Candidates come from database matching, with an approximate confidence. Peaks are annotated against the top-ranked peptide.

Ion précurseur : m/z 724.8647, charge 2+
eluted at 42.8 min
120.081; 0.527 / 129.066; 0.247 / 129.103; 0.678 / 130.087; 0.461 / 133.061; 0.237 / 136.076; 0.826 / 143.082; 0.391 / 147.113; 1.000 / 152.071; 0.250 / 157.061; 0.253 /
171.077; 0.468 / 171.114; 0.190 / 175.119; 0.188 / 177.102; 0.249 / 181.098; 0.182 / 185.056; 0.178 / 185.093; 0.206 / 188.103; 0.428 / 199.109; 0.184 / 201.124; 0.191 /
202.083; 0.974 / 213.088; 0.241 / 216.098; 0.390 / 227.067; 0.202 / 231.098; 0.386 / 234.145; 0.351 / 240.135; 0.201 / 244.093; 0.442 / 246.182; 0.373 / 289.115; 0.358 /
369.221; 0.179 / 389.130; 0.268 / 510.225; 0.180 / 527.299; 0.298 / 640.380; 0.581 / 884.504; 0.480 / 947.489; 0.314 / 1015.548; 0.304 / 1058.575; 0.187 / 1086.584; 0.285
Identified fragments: immonium F 120.081; y1 133.061; y2-H2O 244.093; b6^2 369.221; b4 527.299; b5 640.380; b7 884.504; b8 1015.548; b9 1086.584
Leading candidate: IRQELPFMATEN 99%
Theoretical neutral mass: 1447.7129 Da; Precursor error: +1.3 ppm; Backbone bonds with an ion: 7 of 11; Source protein: Adenylosuccinate lyase (ADSL, P30566); Taxon: Homo sapiens; Neutral mass: 1447.715 Da; Order taken from the database: I1-E4, T10-E11

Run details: The sample analysed here came from Homo sapiens. Recorded for this sample: strain: BT-549; material: cells; genotype: Flag-STING expression; treatment: anti-Flag immunoprecipitation. The proteins were cleaved with trypsin. Instrument: LTQ Orbitrap Elite; fragmentation: HCD.